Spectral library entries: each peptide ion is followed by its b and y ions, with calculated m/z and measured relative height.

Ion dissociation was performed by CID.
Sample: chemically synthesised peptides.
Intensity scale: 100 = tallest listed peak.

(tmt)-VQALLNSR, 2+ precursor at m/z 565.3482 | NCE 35
175.119=19.0 (y1)
245.143=10.0 (y4(2+))
262.151=11.0 (y2)
301.685=36.0 (y5(2+))
329.239=50.0 (b1)
376.194=16.0 (y3)
457.297=34.0 (b2)
489.278=17.0 (y4)
528.334=50.0 (b3)
602.362=17.0 (y5)
641.418=94.0 (b4)
673.399=36.0 (y6)
754.502=75.0 (b5)
801.458=100.0 (y7)
868.545=39.0 (b6)
955.577=23.0 (b7)

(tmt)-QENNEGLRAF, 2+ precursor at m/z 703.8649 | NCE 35
237.123=2.0 (y2)
358.229=18.0 (b1)
393.224=5.0 (y3)
460.733=2.0 (y8(2+))
487.271=25.0 (b2)
506.309=3.0 (y4)
525.254=3.0 (y9(2+))
563.330=63.0 (y5)
585.807=100.0 (b8(2+))
601.314=12.0 (b3)
621.325=42.0 (b9(2+))
692.373=5.0 (y6)
715.357=28.0 (b4)
806.416=7.0 (y7)
844.400=66.0 (b5)
901.421=27.0 (b6)
920.458=33.0 (y8)
1014.505=20.0 (b7)
1049.501=22.0 (y9)

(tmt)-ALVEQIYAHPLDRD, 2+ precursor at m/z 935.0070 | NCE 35
290.146=18.0 (y2)
301.207=18.0 (b1)
405.173=3.0 (y3)
412.206=1.0 (y7(2+))
414.291=35.0 (b2)
513.360=30.0 (b3)
518.257=3.0 (y4)
550.280=1.0 (y9(2+))
614.309=10.0 (y10(2+))
615.310=78.0 (y5)
627.856=7.0 (b9(2+))
642.402=43.0 (b4)
676.382=3.0 (b10(2+))
678.831=2.0 (y11(2+))
728.365=2.0 (y12(2+))
732.924=4.0 (b11(2+))
752.369=43.0 (y6)
770.461=60.0 (b5)
784.907=8.0 (y13(2+))
790.438=18.0 (b12(2+))
823.406=39.0 (y7)
868.488=100.0 (b13(2+))
883.545=65.0 (b6)
986.469=56.0 (y8)
1046.608=48.0 (b7)
1099.553=27.0 (y9)
1117.646=74.0 (b8)
1227.612=35.0 (y10)
1254.704=52.0 (b9)
1351.757=2.0 (b10)
1356.654=40.0 (y11)
1455.723=28.0 (y12)
1464.841=4.0 (b11)
1568.807=16.0 (y13)
1579.868=34.0 (b12)

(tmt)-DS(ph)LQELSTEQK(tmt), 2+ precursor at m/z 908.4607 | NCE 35
345.197=54.0 (b1)
376.276=42.0 (y1)
504.334=45.0 (y2)
512.195=16.0 (b2)
532.295=3.0 (y7(2+))
596.325=2.0 (y8(2+))
625.280=6.0 (b3)
633.377=23.0 (y3)
652.867=3.0 (y9(2+))
734.425=40.0 (y4)
736.366=7.0 (y10(2+))
753.338=39.0 (b4)
821.457=100.0 (y5)
882.381=54.0 (b5)
934.541=59.0 (y6)
995.465=41.0 (b6)
1063.583=54.0 (y7)
1082.497=8.0 (b7)
1183.545=1.0 (b8)
1191.642=33.0 (y8)
1304.726=42.0 (y9)
1312.587=13.0 (b9)
1440.646=11.0 (b10)
1471.724=29.0 (y10)

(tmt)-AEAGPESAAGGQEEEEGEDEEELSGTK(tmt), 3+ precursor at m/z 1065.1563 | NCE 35
376.276=42.1 (y1)
430.250=10.2 (b2)
477.323=23.9 (y2)
496.777=2.3 (y7(2+))
501.287=19.3 (b3)
534.345=65.9 (y3)
558.308=13.6 (b4)
561.298=1.1 (y8(2+))
618.811=1.1 (y9(2+))
621.377=88.6 (y4)
655.361=1.1 (b5)
683.333=3.4 (y10(2+))
711.844=4.5 (y11(2+))
734.461=37.5 (y5)
776.365=8.0 (y12(2+))
784.404=20.5 (b6)
840.886=11.4 (y13(2+))
863.504=23.9 (y6)
871.436=19.3 (b7)
905.407=6.8 (y14(2+))
942.473=50.0 (b8)
969.929=13.6 (y15(2+))
992.546=14.8 (y7)
1013.510=100.0 (b9)
1033.958=9.1 (y16(2+))
1070.532=18.2 (b10)
1090.979=25.0 (y18(2+))
1121.589=6.8 (y8)
1126.498=18.2 (y19(2+))
1127.553=14.8 (b11)
1162.017=10.2 (y20(2+))
1205.533=13.6 (y21(2+))
1236.616=23.9 (y9)
1255.612=37.5 (b12)
1270.054=3.4 (y22(2+))
1318.580=9.1 (y23(2+))
1347.091=8.0 (y24(2+))
1365.658=4.5 (y10)
1382.609=4.5 (y25(2+))
1384.654=23.9 (b13)
1422.680=18.2 (y11)
1447.131=12.5 (y26(2+))
1513.697=20.5 (b14)
1551.722=6.8 (y12)
1642.739=21.6 (b15)
1680.765=2.3 (y13)
1771.782=34.1 (b16)
1828.803=5.7 (b17)
1938.850=4.5 (y15)
1957.846=11.4 (b18)

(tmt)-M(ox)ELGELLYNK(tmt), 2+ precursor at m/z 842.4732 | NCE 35
376.276=41.1 (y1)
377.206=15.8 (b1)
490.319=51.6 (y2)
504.800=2.1 (y6(2+))
506.248=27.4 (b2)
619.332=33.7 (b3)
653.382=100.0 (y3)
654.374=30.5 (y9(2+))
676.354=9.5 (b4)
766.466=60.0 (y4)
805.396=42.1 (b5)
879.550=64.2 (y5)
918.480=34.7 (b6)
1008.593=14.7 (y6)
1031.564=48.4 (b7)
1065.614=65.3 (y7)
1178.698=54.7 (y8)
1194.628=22.1 (b8)
1307.741=29.5 (y9)
1308.671=43.2 (b9)

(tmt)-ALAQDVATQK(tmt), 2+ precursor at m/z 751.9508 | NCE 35
301.207=21.0 (b1)
376.276=17.0 (y1)
414.291=27.0 (b2)
485.328=22.0 (b3)
504.334=15.0 (y2)
605.382=26.0 (y3)
613.387=20.0 (b4)
676.419=35.0 (y4)
728.414=100.0 (b5)
775.488=70.0 (y5)
827.482=30.0 (b6)
890.514=26.0 (y6)
898.520=22.0 (b7)
999.567=11.0 (b8)
1018.573=21.0 (y7)
1089.610=36.0 (y8)
1127.626=9.0 (b9)
1202.694=23.0 (y9)

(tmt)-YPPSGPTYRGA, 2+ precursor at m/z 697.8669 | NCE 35
393.234=43.0 (b1)
453.227=3.0 (y9(2+))
466.241=3.0 (y4)
490.286=2.0 (b2)
501.754=37.0 (y10(2+))
567.289=2.0 (y5)
587.339=2.0 (b3)
624.832=16.0 (b9(2+))
653.343=8.0 (b10(2+))
664.341=16.0 (y6)
674.371=6.0 (b4)
721.363=3.0 (y7)
731.393=4.0 (b5)
808.395=4.0 (y8)
905.448=9.0 (y9)
929.493=4.0 (b7)
1002.500=100.0 (y10)
1092.556=2.0 (b8)

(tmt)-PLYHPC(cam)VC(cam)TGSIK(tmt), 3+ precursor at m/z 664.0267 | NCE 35
370.718=6.0 (b4(2+))
376.276=20.0 (y1)
419.245=2.0 (b5(2+))
440.307=5.0 (b2)
447.749=1.0 (y6(2+))
489.360=15.0 (y2)
497.284=1.0 (y7(2+))
499.260=25.0 (b6(2+))
548.794=14.0 (b7(2+))
576.392=13.0 (y3)
577.299=5.0 (y8(2+))
603.370=24.0 (b3)
625.825=57.0 (y9(2+))
628.810=19.0 (b8(2+))
633.413=35.0 (y4)
679.333=2.0 (b9(2+))
694.355=2.0 (y10(2+))
707.844=6.0 (b10(2+))
734.461=29.0 (y5)
740.429=100.0 (b4)
751.360=6.0 (b11(2+))
807.902=2.0 (b12(2+))
894.492=35.0 (y6)
993.560=18.0 (y7)
1096.581=2.0 (b7)
1153.591=2.0 (y8)
1250.643=3.0 (y9)

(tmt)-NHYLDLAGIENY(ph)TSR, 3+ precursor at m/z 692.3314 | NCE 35
262.151=2.0 (y2)
322.671=4.0 (b3(2+))
344.213=2.0 (b1)
360.639=1.0 (y5(2+))
363.199=4.0 (y3)
379.213=7.0 (b4(2+))
425.161=3.0 (y6(2+))
436.727=44.0 (b5(2+))
481.272=10.0 (b2)
493.269=47.0 (b6(2+))
510.213=5.0 (y8(2+))
528.787=60.0 (b7(2+))
545.732=6.0 (y9(2+))
557.298=100.0 (b8(2+))
602.274=4.0 (y10(2+))
606.228=7.0 (y4)
613.840=18.0 (b9(2+))
644.335=12.0 (b3)
659.787=32.0 (y11(2+))
678.361=18.0 (b10(2+))
716.329=2.0 (y12(2+))
720.271=20.0 (y5)
735.383=7.0 (b11(2+))
757.419=4.0 (b4)
797.861=1.0 (y13(2+))
849.314=20.0 (y6)
856.898=9.0 (b12(2+))
866.391=2.0 (y14(2+))
872.446=5.0 (b5)
907.422=4.0 (b13(2+))
950.938=3.0 (b14(2+))
962.398=8.0 (y7)
985.530=5.0 (b6)
1019.419=38.0 (y8)
1056.568=4.0 (b7)
1090.456=10.0 (y9)
1113.589=3.0 (b8)
1203.541=1.0 (y10)
1226.673=3.0 (b9)
1318.568=2.0 (y11)

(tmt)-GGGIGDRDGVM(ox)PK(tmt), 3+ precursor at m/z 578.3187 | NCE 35
473.328=2.0 (y2)
479.251=5.0 (b8(2+))
524.295=2.0 (y7(2+))
557.296=100.0 (b10(2+))
686.367=2.0 (b6)
776.454=1.0 (y5)

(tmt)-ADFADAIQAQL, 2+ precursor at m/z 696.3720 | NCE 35
260.160=8.8 (y2)
331.198=7.3 (y3)
459.256=22.1 (y4)
563.303=2.9 (b3)
572.340=8.8 (y5)
634.340=5.9 (b4)
643.377=4.4 (y6)
749.367=8.8 (b5)
758.404=1.5 (y7)
820.404=47.1 (b6)
829.441=1.5 (y8)
933.488=100.0 (b7)
1061.547=33.8 (b8)
1132.584=33.8 (b9)

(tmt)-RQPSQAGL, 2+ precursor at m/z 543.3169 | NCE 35
189.123=9.0 (y2)
260.160=5.0 (y3)
349.711=12.0 (b4(2+))
386.271=19.0 (b1)
388.219=5.0 (y4)
413.740=72.0 (b5(2+))
449.259=60.0 (b6(2+))
475.251=2.0 (y5)
477.770=100.0 (b7(2+))
514.330=26.0 (b2)
572.304=27.0 (y6)
698.415=5.0 (b4)
700.362=3.0 (y7)
826.473=11.0 (b5)
897.510=5.0 (b6)
954.532=4.0 (b7)